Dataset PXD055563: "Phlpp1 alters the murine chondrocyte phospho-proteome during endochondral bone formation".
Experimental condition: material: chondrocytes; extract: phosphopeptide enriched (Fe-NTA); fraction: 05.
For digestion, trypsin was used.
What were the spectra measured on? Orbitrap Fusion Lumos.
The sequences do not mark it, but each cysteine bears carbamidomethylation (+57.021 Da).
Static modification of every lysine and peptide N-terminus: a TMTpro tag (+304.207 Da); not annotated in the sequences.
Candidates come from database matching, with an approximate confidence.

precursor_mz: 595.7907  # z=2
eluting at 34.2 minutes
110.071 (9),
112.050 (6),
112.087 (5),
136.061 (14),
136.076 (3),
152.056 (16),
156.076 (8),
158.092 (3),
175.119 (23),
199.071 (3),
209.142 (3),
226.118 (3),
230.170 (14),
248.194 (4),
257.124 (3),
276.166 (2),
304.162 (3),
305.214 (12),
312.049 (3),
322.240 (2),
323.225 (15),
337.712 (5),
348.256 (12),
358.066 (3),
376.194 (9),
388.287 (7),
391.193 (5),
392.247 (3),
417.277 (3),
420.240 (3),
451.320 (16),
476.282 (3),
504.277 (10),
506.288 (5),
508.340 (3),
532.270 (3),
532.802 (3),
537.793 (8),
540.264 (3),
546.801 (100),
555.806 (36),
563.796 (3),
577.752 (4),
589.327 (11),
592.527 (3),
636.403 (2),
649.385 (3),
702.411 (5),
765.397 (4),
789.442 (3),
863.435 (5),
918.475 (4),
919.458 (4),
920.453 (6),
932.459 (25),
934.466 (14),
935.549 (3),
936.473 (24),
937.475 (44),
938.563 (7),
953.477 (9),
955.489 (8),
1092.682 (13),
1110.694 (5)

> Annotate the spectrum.
m/z 175.12: y1
m/z 304.16: y2
m/z 391.19: y3
m/z 504.28: y4
m/z 392.25: b1
m/z 506.29: b2
m/z 158.09: y1-NH3
m/z 589.33: b3-H3PO4
m/z 702.41: b4-H3PO4
m/z 789.44: b5-H3PO4
m/z 546.80: precursor-H3PO4++
m/z 112.09: R-NH3 immonium
m/z 305.21: whole tag

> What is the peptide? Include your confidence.
SNT[Phospho]LSER
Confidence: good
Also possible: SNT[Phospho]ISER - speculative

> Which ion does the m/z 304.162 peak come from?
You are looking at y2 at m/z 304.162, which corresponds to the last 2 residues (ER), charge 1+.